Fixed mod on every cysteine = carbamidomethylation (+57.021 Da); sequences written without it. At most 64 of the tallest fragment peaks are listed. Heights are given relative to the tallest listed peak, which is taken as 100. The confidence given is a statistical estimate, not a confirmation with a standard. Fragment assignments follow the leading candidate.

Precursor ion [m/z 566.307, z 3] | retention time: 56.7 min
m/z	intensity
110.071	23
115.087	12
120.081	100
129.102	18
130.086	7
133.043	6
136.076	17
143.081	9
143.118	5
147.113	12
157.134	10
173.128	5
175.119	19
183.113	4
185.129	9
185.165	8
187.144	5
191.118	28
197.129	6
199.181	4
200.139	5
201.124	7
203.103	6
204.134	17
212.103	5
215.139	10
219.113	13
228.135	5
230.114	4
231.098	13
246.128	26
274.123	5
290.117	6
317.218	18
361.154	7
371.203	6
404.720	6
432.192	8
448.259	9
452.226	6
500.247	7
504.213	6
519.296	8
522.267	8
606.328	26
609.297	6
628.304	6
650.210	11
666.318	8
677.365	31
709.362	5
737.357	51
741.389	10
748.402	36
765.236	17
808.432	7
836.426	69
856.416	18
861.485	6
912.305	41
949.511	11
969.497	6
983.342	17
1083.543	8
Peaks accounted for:
  147.113 y1 +K
  204.134 y2 +G
  317.218 y3 +I
  448.259 y4 +M
  519.296 y5 +A
  606.328 y6 +S
  677.365 y7 +A
  748.402 y8 +A
  861.485 y9 +I
  143.081 b2 +AA
  522.267 b5 +EIH
  609.297 b6 +S
  666.318 b7 +G
  737.357 b8 +A
  836.426 b9 +V
  949.511 b10 +I
  129.102 y1-H2O
  130.086 y1-NH3
  115.087 a2
  709.362 a8
  808.432 a9
  157.134 internal IA-CO
  185.129 internal IA
  212.103 internal AAS-H2O
  228.135 internal GAV
  230.114 internal AAS
  290.117 internal SAM
  361.154 internal ASAM
  110.071 Imm-H
Sequence: AAEIHSGAVIAASAMIGK
Est. probability: 0.99
Mods: none
Formula: C73H125N21O23S
Calculated mass: 1695.8978 Da
Explained intensity: 49%
Cleavages seen: 14 of 17
Organism: Dehalobacter restrictus
Probable co-eluting peptide: CLTEINLDLQESHK/3 at m/z 567.28, with b2 274.123, y3 371.203, y4 500.247, b4 504.213, y5 628.304, y6 741.389, y7 856.416, y8 969.497, y9 1083.543

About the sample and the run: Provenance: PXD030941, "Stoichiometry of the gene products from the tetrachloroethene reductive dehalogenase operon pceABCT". The sample material stems from Dehalobacter restrictus. Enzyme: trypsin. Acquisition: HCD on Orbitrap Exploris 480.